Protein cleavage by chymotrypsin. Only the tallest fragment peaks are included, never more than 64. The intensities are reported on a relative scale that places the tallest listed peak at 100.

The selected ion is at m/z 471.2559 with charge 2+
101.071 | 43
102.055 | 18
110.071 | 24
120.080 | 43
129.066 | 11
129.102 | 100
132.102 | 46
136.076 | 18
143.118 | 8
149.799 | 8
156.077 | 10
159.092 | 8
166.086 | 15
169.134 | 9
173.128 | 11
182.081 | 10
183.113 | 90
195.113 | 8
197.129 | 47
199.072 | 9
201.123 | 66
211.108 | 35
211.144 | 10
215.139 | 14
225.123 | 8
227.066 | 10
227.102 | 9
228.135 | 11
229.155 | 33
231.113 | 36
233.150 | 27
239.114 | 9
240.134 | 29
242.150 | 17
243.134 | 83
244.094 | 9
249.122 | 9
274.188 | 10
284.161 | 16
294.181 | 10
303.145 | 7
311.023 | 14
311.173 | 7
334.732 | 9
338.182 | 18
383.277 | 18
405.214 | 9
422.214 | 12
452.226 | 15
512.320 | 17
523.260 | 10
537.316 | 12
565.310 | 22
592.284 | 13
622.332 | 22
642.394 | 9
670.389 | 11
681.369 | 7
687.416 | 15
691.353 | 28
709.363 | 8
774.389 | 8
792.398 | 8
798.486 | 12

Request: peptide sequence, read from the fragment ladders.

Charge 2+ and m/z 471.2559 put the neutral mass of the precursor at 940.497 Da.

In the b series, reading runs from the N-terminus and begins at a proton (1.007):
b2 201.123: +200.116 = a gap that may be L/I + S, or T + V (this step gives no order)
b3 338.182: +137.059 = H
b 452.226: +114.044 = perhaps N, or G + G
b 565.310: +113.084 = L/I
b 622.332: +57.022 = G
b 709.363: +87.031 = S
MH+ minus water minus the last b ion: 214.13 = a gap that may be L/I + T (this step gives no order)

These steps get as far as (200.116 Da)H(114.044 Da)LGS(214.13 Da), leaving the gaps open. L stands for leucine or isoleucine, which have the same mass.

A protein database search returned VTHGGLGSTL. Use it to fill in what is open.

Gap 200.116 -> VT (200.116)
Gap 114.044 -> GG (114.043)
Gap 214.13 -> TL (214.132)
Calculated mass 940.498 Da; observed 940.497 Da.

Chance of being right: 0.99
Fragment matches: 110.071: imm(H), 132.102: y1, 173.128: a2, 183.113: b2-H2O, 201.123: b2, 215.139: y2-H2O, 228.135: internal GGL, 233.150: y2, 338.182: b3, 452.226: b5, 537.316: a6, 565.310: b6, 622.332: b7, 681.369: a8, 691.353: b8-H2O, 709.363: b8, 792.398: b9-H2O